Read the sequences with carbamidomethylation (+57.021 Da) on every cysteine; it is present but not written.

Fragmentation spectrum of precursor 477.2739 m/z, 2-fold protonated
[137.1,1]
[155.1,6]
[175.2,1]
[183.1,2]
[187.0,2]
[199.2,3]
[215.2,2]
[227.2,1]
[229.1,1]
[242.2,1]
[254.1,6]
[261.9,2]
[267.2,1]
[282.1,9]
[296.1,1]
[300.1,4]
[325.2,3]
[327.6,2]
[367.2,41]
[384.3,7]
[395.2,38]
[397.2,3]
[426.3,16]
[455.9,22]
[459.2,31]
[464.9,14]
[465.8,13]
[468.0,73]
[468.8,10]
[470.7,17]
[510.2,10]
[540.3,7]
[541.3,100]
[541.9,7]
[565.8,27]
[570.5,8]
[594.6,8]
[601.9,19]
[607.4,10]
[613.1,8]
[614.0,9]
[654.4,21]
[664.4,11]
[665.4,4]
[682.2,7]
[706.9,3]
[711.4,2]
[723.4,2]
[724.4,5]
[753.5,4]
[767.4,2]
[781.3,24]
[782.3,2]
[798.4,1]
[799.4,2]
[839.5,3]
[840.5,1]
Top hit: EGLIDTAVK[+8.0142] (confidence 99%)
Modified residues: a heavy SILAC label on K9
Chemical formula: C35[13C]6H72N8[15N]2O15
Theoretical neutral mass: 952.5321 Da
Mass error: +1.2 ppm
Explained intensity: 51%
Cleavages seen: 7 of 8
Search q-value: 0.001
From protein: DNA-directed RNA polymerase II subunit RPB1 (POLR2A, P24928)
Protein's organism: Homo sapiens
Residues whose order the peaks leave open: E1-G2
Peak labels: 155.1 (y(1)), 254.1 (y(2)), 282.1 (b(3)-H2O), 300.1 (b(3)), 325.2 (y(3)), 327.6 (y(6)(2+)), 384.3 (y(7)(2+)), 395.2 (b(4)-H2O), 426.3 (y(4)), 468.0 (prec-H2O(2+)), 510.2 (b(5)-H2O), 541.3 (y(5)), 654.4 (y(6)), 682.2 (b(7)-H2O), 781.3 (b(8)-H2O), 782.3 (b(8)-H2O 13C)

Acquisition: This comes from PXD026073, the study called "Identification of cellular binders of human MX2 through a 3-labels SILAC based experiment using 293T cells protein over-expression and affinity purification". The sample is from Homo sapiens. Recorded for this sample: strain: 293T; material: cell lysate; extract: streptavidin affinity purification. Digestion: trypsin. Spectra were acquired on LTQ Orbitrap Velos. Fragment tolerance: 0.5 m/z.